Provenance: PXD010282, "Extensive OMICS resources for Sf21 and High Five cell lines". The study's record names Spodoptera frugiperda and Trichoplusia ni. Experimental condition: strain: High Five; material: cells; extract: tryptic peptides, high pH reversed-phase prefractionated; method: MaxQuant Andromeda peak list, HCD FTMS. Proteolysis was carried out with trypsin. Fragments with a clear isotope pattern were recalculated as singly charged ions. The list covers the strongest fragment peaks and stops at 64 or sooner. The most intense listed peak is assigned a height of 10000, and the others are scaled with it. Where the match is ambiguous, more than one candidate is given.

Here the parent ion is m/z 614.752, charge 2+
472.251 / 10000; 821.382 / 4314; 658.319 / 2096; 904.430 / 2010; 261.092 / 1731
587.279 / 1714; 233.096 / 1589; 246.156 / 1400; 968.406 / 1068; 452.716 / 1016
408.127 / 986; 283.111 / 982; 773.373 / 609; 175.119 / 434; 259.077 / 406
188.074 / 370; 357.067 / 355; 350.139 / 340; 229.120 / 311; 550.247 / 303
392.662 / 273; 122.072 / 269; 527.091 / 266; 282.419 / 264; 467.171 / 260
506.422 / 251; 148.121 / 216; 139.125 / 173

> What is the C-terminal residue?
Arginine [R].

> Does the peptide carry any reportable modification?
Yes. Modification(s): oxidation on M3.

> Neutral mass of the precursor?
The value is 1227.489 Da, the product of (m/z − 1.00728) and 2.

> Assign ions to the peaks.
- 175.12: y1
- 246.16: y2
- 472.25: y4
- 587.28: y5
- 658.32: y6
- 821.38: y7
- 968.41: y8
- 261.09: b2
- 408.13: b3
- 233.10: a2

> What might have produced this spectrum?
1) MEM[Oxidation]YADPEAR [very high]

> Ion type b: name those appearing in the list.
b2 and b3.